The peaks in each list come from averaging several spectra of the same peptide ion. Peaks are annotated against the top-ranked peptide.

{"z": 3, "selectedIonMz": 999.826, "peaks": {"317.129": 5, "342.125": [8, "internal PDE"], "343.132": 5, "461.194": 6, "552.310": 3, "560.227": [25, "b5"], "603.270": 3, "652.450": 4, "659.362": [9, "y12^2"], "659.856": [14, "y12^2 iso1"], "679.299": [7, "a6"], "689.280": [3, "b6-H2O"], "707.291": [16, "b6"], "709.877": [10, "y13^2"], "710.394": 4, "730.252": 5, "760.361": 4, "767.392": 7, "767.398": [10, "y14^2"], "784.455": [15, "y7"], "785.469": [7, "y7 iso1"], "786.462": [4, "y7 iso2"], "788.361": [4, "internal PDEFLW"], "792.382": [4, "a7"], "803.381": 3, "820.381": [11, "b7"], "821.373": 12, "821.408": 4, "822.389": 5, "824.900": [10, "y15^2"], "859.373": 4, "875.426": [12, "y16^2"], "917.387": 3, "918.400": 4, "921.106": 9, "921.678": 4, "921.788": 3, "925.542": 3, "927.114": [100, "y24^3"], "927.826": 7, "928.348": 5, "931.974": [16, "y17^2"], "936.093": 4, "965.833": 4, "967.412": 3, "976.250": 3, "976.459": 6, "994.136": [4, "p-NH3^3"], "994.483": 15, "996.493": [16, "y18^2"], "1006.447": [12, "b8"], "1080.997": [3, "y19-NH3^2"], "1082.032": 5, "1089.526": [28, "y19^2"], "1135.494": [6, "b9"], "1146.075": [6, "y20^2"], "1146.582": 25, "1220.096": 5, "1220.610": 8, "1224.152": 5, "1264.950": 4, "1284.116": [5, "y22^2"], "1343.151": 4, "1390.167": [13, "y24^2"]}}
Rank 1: AFPDEFLWELTDDTPEGHLPLTNALR - 99%
Mods: none
Elemental formula: C137H201N33O43
Theoretical neutral mass: 2996.4556 Da
Intensity explained: 65%
Order taken from the database: A1-F2, P3-D4, P15-L19, P20-R26

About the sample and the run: Material from Zea mays was analysed. Precursor fragmentation: CID.